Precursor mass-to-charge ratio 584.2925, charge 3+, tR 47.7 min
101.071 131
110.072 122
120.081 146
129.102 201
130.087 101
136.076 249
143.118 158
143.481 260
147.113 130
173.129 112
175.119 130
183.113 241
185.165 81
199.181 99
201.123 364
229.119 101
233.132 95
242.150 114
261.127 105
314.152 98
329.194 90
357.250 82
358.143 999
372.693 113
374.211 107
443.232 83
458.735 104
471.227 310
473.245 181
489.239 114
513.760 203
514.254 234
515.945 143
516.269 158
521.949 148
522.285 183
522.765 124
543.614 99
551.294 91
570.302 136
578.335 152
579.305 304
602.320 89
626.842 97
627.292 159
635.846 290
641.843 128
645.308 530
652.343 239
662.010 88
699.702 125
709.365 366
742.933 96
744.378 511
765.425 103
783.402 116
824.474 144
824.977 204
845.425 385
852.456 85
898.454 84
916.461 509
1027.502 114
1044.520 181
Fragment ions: nothing assigned
Putative peptide: unassigned
Neutral mass: 1749.856 Da

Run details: Digested with trypsin. Acquired on Orbitrap Ascend.